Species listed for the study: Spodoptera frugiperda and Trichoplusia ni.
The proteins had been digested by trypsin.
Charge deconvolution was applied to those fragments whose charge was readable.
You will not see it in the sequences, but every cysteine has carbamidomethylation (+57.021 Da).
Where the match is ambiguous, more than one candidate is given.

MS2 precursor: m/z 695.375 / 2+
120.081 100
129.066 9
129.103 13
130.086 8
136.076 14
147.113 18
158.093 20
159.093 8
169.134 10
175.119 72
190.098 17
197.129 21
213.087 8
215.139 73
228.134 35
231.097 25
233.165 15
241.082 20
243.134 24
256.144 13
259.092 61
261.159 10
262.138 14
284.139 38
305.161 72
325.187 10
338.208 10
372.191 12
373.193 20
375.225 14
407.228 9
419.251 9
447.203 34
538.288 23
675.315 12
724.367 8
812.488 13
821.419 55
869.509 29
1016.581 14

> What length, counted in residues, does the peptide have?
It contains 11 residues.

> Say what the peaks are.
147.11: y1 +K, 262.14: y2 +D, 375.23: y3 +L, 538.29: y4 +Y, 724.37: y5 +W, 821.42: y6 +P, 243.13: b2 +EI, 129.10: y1-H2O, 130.09: y1-NH3, 338.21: b3-H2O, 215.14: a2, 447.20: int. PWY, 675.32: int. PWYLD, 136.08: Imm-Y, 159.09: Imm-W

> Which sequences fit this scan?
EILNVPWYLDK
Reliability: very strong, 99%

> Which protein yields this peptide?
RING finger protein 17 (LOC118269664, A0A9R0D5I7, Spodoptera frugiperda), residues 354 to 364.